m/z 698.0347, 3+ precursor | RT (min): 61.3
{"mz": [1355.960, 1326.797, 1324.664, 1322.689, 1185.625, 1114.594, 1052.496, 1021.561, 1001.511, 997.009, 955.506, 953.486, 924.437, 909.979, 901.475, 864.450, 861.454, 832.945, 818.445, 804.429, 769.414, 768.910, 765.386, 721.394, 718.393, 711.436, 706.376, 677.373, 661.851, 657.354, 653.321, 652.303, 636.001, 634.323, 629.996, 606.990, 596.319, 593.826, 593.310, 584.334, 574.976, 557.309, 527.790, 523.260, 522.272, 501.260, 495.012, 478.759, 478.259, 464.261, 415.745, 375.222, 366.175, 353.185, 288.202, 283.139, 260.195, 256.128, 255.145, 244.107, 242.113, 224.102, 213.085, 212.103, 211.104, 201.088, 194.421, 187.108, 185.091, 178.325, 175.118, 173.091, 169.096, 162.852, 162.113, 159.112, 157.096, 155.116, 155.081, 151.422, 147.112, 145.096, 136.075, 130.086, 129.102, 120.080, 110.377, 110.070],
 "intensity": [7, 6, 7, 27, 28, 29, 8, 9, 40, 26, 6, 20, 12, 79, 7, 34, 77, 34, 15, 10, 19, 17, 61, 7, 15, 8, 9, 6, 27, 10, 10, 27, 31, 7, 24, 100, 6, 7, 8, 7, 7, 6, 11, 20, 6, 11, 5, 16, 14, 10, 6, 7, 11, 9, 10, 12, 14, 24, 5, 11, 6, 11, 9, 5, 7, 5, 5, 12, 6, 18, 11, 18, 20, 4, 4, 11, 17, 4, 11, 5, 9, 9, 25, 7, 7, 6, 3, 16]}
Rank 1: VSSPGGATIHALHVLESGGFR, 0.99
Theoretical neutral mass: 2091.0861 Da | Precursor error: -1.8 ppm | Protein match: Pyrroline-5-carboxylate reductase 1, mitochondrial (PYCR1, P32322) | Location: 231-251 | Protein's organism: Homo sapiens | Precursor neutral mass: 2091.082 Da | Order not fixed by the main ion series: S17-F20
What each peak is:
m/z 606.990: y18³⁺
m/z 909.979: y18²⁺
m/z 861.454: y17²⁺
m/z 765.386: y7
m/z 1001.511: y9
m/z 864.450: y8
m/z 832.945: y16²⁺
m/z 636.001: y19³⁺
m/z 1114.594: y10
m/z 1185.625: y11
m/z 1322.689: y12
m/z 652.303: y6
m/z 661.851: y12²⁺
m/z 997.009: y20²⁺
m/z 256.128: b3-H2O
m/z 953.486: y19²⁺
m/z 169.096: b2-H2O
m/z 523.260: y5
m/z 769.414: y14²⁺ iso1
m/z 173.091: int. AT
m/z 157.096: int. SP-CO
m/z 768.910: y14²⁺
m/z 110.070: immonium H
m/z 718.393: y13²⁺
m/z 283.139: int. PGGA
m/z 187.108: b2
m/z 224.102: int. SPG-H2O
m/z 501.260: y9²⁺
m/z 155.081: int. PG
m/z 175.118: y1
m/z 159.112: a2
m/z 804.429: y15²⁺
m/z 145.096: int. AT-CO
m/z 353.185: b4-H2O
m/z 901.475: y18-NH3²⁺
m/z 120.080: immonium F
m/z 242.113: int. SPG
m/z 185.091: int. SP
m/z 212.103: int. PGG

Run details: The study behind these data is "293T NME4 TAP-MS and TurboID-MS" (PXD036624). Species of origin: Homo sapiens. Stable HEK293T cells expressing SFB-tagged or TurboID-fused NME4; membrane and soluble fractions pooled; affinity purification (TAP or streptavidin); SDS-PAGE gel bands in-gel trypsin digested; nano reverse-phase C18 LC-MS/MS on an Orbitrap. The peptides come from proteins digested with trypsin. Spectra were recorded on Q Exactive HF using HCD fragmentation.